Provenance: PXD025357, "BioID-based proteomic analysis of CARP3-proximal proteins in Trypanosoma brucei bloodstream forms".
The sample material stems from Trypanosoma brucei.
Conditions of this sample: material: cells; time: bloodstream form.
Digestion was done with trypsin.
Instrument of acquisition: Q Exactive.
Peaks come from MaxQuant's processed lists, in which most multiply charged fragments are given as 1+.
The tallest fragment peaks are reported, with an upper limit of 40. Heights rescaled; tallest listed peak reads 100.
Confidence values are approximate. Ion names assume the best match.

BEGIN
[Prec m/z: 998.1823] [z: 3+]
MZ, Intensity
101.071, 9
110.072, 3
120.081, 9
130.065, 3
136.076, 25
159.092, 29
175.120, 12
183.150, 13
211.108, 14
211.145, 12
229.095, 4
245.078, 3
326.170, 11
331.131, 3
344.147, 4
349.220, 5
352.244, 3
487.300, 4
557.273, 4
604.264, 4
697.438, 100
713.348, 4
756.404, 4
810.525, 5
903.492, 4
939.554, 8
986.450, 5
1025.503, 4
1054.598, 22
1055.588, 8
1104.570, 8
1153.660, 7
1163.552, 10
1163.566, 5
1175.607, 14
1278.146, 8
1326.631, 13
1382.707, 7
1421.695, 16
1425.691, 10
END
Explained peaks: 697.44 y6; 159.09 Imm-W; 136.08 Imm-Y; 1054.60 y9; 211.11 b2-H2O; 183.15 int(PL-CO); 211.15 int(PL); 326.17 b3; 1163.55 b10; 939.55 y8; 1153.66 y10; 1382.71 y23++; 810.53 y7; 349.22 y6++; 487.30 y4; 344.15 int(VDE); 110.07 Imm-H; 245.08 int(ED)
What it could be:
1. (ac)-SVPLTEEDLHDLYVWVDEIPISRPK [fairly high, 90%]
Modifications: acetylation on the N-terminus
Elemental formula: C137H210N32O43
Precursor error: +0.7 ppm
Matched intensity: 65%
Bonds covered: 9 of 24
Protein's organism: Trypanosoma brucei
Residues whose order the peaks leave open: S1-V2, L4-H10, D11-W15, P20-I21, S22-K25